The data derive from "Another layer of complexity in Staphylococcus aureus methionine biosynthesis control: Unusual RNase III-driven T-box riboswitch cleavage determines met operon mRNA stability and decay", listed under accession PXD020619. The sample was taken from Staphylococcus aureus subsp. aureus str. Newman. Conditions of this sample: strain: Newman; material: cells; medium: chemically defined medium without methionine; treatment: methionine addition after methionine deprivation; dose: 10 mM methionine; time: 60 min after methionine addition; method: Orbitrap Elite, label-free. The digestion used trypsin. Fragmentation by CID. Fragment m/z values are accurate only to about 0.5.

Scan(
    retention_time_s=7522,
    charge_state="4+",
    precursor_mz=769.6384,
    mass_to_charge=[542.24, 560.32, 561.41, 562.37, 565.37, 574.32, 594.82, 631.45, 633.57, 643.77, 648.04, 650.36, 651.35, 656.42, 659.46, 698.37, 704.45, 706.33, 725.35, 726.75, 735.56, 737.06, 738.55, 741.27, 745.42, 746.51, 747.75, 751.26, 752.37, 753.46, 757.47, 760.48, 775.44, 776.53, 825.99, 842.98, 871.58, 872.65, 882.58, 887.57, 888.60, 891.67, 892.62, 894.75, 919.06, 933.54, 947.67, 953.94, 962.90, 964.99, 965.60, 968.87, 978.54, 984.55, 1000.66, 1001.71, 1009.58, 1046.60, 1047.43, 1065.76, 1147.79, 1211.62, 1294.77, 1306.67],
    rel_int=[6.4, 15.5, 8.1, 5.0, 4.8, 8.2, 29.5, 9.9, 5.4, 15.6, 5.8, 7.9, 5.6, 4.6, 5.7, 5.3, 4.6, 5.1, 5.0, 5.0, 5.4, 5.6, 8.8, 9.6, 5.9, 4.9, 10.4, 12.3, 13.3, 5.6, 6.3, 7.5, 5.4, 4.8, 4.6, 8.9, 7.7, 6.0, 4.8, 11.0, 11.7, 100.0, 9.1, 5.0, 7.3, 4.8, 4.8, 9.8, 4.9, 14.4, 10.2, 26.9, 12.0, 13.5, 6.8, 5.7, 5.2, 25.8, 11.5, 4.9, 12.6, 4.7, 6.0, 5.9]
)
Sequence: TALLKDNDIYFPEELKSAEDQLFTM(+15.99)K
Certainty: high
Modifications: oxidation on M25
Chemical formula: C138H215N31O46S
Share of listed intensity explained: 45%
Bonds covered: 7 of 25
Organism: Staphylococcus aureus
Peak assignments: 542.24 (y4), 574.32 (b10^2+), 594.82 (y15^3+), 643.77 (y16^3+), 738.55 (b7-18), 752.37 (b13-17^2+ or b13-18^2+), 842.98 (y14^2+), 871.58 (b8), 891.67 (y15^2+), 964.99 (y16^2+), 968.87 (y24^3+), 984.55 (b9), 1046.60 (y17^2+), 1294.77 (b11)